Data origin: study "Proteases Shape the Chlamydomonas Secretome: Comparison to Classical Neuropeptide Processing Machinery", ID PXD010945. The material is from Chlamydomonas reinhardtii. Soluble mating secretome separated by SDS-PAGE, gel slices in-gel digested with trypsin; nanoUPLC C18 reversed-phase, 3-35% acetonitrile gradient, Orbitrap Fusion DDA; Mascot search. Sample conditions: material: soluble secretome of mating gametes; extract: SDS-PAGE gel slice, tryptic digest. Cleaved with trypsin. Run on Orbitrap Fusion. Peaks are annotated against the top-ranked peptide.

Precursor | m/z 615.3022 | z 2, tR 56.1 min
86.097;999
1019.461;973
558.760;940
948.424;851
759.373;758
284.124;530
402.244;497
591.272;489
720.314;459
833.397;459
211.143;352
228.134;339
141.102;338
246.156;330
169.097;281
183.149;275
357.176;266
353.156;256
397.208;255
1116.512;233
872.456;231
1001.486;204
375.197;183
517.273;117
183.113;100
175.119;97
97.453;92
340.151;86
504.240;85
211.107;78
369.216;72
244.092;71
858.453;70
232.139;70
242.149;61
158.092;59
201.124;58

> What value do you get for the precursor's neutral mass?
By the relation M = (m/z − 1.00728) × 2, M is 1228.590 Da.

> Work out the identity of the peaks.
  175.119 y1
  246.156 y2
  375.197 y3
  504.240 y4
  591.272 y5
  720.314 y6
  833.397 y7
  948.424 y8
  1019.461 y9
  1116.512 y10
  558.760 y10^2+
  211.143 b2
  397.208 b4
  158.092 y1-NH3
  183.149 a2
  141.102 int(PA-CO)
  169.097 int(PA)
  284.124 int(PAD)
  86.097 immonium L/I

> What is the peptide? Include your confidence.
#1 LPADLESEEAR (prob. 99%)